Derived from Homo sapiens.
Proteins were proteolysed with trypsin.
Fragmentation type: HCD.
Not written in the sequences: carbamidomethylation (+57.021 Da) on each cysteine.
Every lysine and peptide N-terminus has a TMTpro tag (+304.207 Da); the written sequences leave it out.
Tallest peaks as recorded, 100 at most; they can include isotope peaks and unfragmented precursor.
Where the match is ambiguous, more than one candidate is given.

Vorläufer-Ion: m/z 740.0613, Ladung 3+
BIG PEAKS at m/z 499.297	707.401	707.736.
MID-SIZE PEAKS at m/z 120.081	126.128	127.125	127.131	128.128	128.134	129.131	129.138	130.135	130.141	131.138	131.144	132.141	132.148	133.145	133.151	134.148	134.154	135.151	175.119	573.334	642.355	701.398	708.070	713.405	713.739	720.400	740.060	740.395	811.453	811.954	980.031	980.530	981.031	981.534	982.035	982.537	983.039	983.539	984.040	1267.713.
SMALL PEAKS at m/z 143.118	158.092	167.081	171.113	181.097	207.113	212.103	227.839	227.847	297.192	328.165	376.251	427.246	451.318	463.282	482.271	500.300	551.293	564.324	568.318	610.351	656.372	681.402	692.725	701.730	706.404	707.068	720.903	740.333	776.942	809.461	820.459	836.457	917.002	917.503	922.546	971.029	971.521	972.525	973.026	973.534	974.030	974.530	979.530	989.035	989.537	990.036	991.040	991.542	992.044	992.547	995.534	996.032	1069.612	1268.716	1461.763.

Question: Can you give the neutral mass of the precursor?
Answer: 2217.162 Da, where the mass equals 3 times (m/z − 1.00728).

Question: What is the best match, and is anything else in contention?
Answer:
- ASFSRPTFLQLS[Phospho]PGGLR (firm)

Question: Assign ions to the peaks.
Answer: 120.081 immonium F, 126.128 reporter, 127.125 reporter, 127.131 reporter, 128.128 reporter, 128.134 reporter, 129.131 reporter, 129.138 reporter, 130.135 reporter, 130.141 reporter, 131.138 reporter, 131.144 reporter, 132.141 reporter, 132.148 reporter, 133.145 reporter, 133.151 reporter, 134.148 reporter, 134.154 reporter, 135.151 reporter, 143.118 int(GL-CO), 158.092 y_1-NH3, 171.113 int(GL), 175.119 y_1, 212.103 int(PGG), 376.251 b_1, 427.246 b_5++, 463.282 b_2, 482.271 y_5-NH3, 499.297 y_5, 500.300 y_5 13C, 568.318 y_6-H3PO4, 610.351 b_3, 656.372 b_9++, 681.402 y_7-H3PO4, 707.401 p-H3PO4+++, 707.736 p-H3PO4+++ 13C, 708.070 p-H3PO4+++ 13C2, 720.400 b_10++, 720.903 b_10++ 13C, 740.060 p+++, 740.395 p+++ 13C, 776.942 b_11++, 809.461 y_8-H3PO4, 811.453 b_12-H3PO4++, 811.954 b_12-H3PO4++ 13C, 836.457 b_5-NH3, 917.002 b_15-H3PO4++, 917.503 b_15-H3PO4++ 13C, 922.546 y_9-H3PO4, 1069.612 y_10-H3PO4, 1267.713 y_12-H3PO4, 1268.716 y_12-H3PO4 13C

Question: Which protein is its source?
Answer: Protein phosphatase 1J (PPM1J, Q5JR12), residues 65 to 81.